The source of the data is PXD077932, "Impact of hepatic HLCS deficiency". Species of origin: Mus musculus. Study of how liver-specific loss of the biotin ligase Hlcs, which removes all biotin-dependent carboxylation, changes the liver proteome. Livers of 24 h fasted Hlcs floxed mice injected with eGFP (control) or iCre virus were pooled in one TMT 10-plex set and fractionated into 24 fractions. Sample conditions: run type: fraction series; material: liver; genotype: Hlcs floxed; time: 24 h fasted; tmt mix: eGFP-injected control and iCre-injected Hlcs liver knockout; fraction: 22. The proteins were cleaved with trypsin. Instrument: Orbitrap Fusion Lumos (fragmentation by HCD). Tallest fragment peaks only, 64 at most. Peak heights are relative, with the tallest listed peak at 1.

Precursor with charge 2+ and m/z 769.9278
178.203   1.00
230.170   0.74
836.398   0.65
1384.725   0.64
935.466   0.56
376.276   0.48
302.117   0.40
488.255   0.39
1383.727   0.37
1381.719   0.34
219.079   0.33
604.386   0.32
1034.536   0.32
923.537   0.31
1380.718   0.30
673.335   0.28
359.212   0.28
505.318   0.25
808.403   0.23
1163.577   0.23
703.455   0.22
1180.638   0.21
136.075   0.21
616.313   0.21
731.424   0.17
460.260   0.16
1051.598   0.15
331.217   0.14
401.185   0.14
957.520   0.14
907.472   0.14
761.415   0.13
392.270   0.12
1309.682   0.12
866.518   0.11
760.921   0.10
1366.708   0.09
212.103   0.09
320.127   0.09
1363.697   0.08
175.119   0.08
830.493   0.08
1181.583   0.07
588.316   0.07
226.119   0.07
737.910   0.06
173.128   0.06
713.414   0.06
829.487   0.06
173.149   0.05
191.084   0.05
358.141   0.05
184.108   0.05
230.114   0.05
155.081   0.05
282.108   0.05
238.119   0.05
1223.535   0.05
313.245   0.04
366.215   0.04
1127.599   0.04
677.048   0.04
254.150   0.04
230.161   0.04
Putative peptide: [TMT6plex]-EEQGYVVEK[TMT6plex]
Reliability: 99%
Could also be: nothing close
Chemical formula: C63[13C]8H113N13[15N]2O22
Monoisotopic mass: 1537.8394 Da
Error: +1.1 ppm
Intensity explained: 55%
Bonds covered: 8 of 8
Protein's organism: Mus musculus
Observed mass: 1537.841 Da
Peak annotations:
ion	m/z
imm Y	136.08
cleaved tag	230.17
a1	331.22
b1	359.21
y1	376.28
a2	460.26
b2	488.26
y2	505.32
a3	588.32
y3	604.39
b3	616.31
b4	673.34
y4	703.46
parent-H2O²⁺	760.92
parent-NH3²⁺	761.42
a5	808.40
b5	836.40
y5	866.52
a6	907.47
y6	923.54
b6	935.47
b7	1034.54
y7	1051.60
b8	1163.58
y8	1180.64